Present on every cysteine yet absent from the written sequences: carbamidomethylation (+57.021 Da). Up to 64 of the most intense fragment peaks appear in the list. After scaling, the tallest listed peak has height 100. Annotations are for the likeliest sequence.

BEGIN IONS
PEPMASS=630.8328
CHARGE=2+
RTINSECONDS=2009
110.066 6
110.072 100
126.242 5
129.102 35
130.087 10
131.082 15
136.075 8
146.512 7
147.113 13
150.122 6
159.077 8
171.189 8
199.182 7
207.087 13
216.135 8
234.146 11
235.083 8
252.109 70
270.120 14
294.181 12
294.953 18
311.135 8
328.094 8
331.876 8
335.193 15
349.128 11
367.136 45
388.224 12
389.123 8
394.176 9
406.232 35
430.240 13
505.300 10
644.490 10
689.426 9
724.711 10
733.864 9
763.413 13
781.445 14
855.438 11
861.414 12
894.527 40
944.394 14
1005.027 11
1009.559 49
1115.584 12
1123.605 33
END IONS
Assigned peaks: {"imm H": 110.072, "b2+": 252.109, "y9+": 1009.559, "b3+": 367.136, "y8+": 894.527, "y1-H2O+": 129.102, "y4+": 406.232, "y10+": 1123.605, "y3+": 335.193, "y7+": 781.445, "y1+": 147.113, "y4-H2O+": 388.224, "b7+": 855.438, "b3-H2O+": 349.128, "y2+": 234.146, "y1-NH3+": 130.087, "y5+": 505.300, "b2-NH3+": 235.083, "y2-H2O+": 216.135, "imm Y": 136.075}
First choice: HNN(+0.98)LYLVATSK (99%)
Modifications: deamidation on N3 | Molecular formula: C56H89N15O18 | Mass error: +0.0 ppm | Explained intensity: 67% | Bond coverage: 9 of 10 | From protein: AP-1 complex subunit mu-1 (AP1M1, Q9BXS5) | Protein's organism: Homo sapiens | Observed mass: 1259.651 Da | Stretches of unproven order: Y5-L6

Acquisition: Species: Homo sapiens. The proteins were cleaved with trypsin. Frag. method: HCD.